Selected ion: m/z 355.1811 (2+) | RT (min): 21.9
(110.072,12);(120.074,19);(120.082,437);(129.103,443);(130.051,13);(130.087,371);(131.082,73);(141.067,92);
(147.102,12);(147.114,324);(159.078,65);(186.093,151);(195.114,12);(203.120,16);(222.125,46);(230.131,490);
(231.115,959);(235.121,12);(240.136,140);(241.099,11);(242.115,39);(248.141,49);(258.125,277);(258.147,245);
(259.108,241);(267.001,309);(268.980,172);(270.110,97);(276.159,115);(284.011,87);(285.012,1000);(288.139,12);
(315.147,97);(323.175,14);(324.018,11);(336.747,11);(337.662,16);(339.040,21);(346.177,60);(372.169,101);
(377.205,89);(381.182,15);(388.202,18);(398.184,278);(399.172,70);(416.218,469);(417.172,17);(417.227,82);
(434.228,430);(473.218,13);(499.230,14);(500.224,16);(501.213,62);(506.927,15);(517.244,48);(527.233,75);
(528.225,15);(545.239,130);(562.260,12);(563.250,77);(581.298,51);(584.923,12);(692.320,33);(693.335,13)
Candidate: QFGTEK (prob. 0.99)
Mods: none; Neutral mass: 708.348 Da
Fragment matches:
| m/z | ion |
|---|---|
| 147.114 | y1 |
| 276.159 | y2 |
| 377.205 | y3 |
| 434.228 | y4 |
| 581.298 | y5 |
| 563.250 | b5 |
| 129.103 | y1-H2O |
| 130.087 | y1-NH3 |
| 258.147 | y2-H2O |
| 416.218 | y4-H2O |
| 258.125 | b2-H2O |
| 259.108 | b2-NH3 |
| 315.147 | b3-H2O |
| 545.239 | b5-H2O |
| 248.141 | a2 |
| 346.177 | prec-H2O^2 |
| 120.082 | imm. F |

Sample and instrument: Organism(s): Homo sapiens. Protein digestion was performed with trypsin. Fragmentation by HCD.